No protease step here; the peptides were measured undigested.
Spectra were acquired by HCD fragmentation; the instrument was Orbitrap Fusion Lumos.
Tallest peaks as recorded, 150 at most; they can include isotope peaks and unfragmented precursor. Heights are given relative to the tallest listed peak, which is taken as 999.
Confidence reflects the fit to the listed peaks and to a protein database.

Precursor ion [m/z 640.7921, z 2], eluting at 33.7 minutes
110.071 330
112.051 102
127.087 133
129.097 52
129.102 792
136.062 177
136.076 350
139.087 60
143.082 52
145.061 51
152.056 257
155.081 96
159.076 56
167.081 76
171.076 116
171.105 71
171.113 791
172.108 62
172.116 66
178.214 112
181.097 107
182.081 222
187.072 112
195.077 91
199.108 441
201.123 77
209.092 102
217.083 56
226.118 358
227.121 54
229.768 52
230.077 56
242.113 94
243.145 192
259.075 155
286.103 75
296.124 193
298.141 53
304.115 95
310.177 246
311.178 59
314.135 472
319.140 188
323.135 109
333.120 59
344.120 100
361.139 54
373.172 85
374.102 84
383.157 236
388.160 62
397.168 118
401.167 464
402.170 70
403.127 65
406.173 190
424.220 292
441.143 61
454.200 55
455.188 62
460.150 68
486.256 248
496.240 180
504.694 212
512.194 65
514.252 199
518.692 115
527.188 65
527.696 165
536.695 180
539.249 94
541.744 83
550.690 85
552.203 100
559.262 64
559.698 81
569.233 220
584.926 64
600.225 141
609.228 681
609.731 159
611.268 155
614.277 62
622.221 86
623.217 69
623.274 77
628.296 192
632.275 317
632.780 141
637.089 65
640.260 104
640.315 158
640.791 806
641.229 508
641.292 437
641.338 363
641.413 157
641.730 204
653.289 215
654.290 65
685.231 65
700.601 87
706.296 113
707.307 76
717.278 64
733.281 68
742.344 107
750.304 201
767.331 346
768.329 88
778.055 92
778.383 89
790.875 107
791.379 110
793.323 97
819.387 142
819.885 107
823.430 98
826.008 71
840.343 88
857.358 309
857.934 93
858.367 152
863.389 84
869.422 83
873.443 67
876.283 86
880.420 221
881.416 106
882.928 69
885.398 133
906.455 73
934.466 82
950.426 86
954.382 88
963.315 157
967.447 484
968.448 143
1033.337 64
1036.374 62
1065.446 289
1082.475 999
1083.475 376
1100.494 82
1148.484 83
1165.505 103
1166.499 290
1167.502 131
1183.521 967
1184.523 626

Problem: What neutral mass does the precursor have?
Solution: The m/z less the proton mass (1.00728), all multiplied by 2, is 1279.570 Da.

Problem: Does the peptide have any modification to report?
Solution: No, nothing to report.

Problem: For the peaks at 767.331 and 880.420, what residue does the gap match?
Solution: gap=113.089; residue=leucine or isoleucine (L/I); residue mass=113.084

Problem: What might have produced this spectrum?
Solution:
1. PTDSLNNDNKY, probability 0.99

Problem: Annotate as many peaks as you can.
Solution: [(1082.475, "y9"), (1183.521, "y10"), (640.791, "parent++"), (171.113, "a2"), (1184.523, "y10 isotope"), (967.447, "y8"), (314.135, "b3"), (401.167, "b4"), (199.108, "b2"), (641.292, "parent++ isotope"), (1083.475, "y9 isotope"), (136.076, "Imm-Y"), (767.331, "y6"), (632.275, "parent-NH3++"), (857.358, "b8"), (424.220, "y3"), (1166.499, "y10-NH3"), (1065.446, "y9-NH3"), (486.256, "a5"), (310.177, "y2"), (383.157, "b4-H2O"), (182.081, "y1"), (880.420, "y7"), (653.289, "y5"), (750.304, "y6-NH3"), (514.252, "b5"), (296.124, "b3-H2O"), (628.296, "b6"), (243.145, "int. NK"), (496.240, "b5-H2O"), (611.268, "b6-NH3"), (858.367, "b8 isotope"), (968.448, "y8 isotope"), (632.780, "parent-NH3++ isotope"), (1167.502, "y10-NH3 isotope"), (742.344, "b7"), (181.097, "b2-H2O"), (881.416, "y7 isotope"), (1165.505, "y10-H2O"), (344.120, "int. NND"), (304.115, "int. TDS"), (539.249, "y4"), (768.329, "y6 isotope"), (840.343, "b8-NH3"), (954.382, "b9-NH3"), (950.426, "y8-NH3"), (373.172, "a4"), (863.389, "y7-NH3"), (541.744, "y9++"), (201.123, "int. SL"), (286.103, "int. TDS-H2O"), (402.170, "b4 isotope"), (172.116, "a2 isotope"), (654.290, "y5 isotope"), (311.178, "y2 isotope"), (217.083, "int. TD"), (230.077, "int. ND")]

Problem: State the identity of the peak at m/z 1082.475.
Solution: Ion y9 is the peak at m/z 1082.475: the last 9 residues (DSLNNDNKY), charge 1+.

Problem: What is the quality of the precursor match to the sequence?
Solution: Using the theoretical m/z of 640.7913, one obtains an error of +1.2 ppm.

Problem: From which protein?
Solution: Ubiquitin carboxyl-terminal hydrolase 22 (USP22, Q9UPT9), residues 453 to 463.

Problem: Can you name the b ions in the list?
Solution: b2, b3, b4, b5, b6, b7 and b8.